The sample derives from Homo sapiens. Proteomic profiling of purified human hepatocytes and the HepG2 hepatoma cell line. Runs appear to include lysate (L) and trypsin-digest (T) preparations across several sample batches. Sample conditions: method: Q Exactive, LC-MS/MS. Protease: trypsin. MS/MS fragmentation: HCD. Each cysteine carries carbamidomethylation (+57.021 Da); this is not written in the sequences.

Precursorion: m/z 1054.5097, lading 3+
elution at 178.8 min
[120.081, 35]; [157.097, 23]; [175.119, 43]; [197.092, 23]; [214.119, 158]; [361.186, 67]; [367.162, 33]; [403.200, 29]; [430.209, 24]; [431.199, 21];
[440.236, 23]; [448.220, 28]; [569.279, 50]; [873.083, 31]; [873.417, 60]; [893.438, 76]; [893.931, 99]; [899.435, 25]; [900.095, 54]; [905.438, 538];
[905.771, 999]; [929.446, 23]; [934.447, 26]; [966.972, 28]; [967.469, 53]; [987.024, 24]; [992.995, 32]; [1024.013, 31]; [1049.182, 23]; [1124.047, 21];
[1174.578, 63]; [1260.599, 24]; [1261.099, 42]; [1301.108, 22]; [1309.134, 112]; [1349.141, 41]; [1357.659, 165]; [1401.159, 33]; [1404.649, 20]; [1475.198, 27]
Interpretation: VNFSPPGDTNSLFPGTWYLERVDEQHR 90%
Formula: C142H205N39O44
Matched intensity: 41%
Bond coverage: 12 of 26
Species: Homo sapiens
Neutral mass: 3160.507 Da
Peak identities: 120.081 immonium F; 175.119 y1; 197.092 b2-NH3; 214.119 b2; 361.186 b3; 367.162 PPGD internal; 403.200 FPGT internal; 430.209 b4-H2O; 431.199 b4-NH3; 440.236 y3; 448.220 b4; 569.279 y4; 893.438 y14²⁺; 893.931 y14²⁺ isotope; 934.447 y24³⁺; 966.972 y15²⁺; 967.469 y15²⁺ isotope; 1124.047 y18²⁺; 1174.578 y19²⁺; 1260.599 y21²⁺; 1261.099 y21²⁺ isotope; 1309.134 y22²⁺; 1349.141 y23-NH3²⁺; 1357.659 y23²⁺; 1401.159 y24²⁺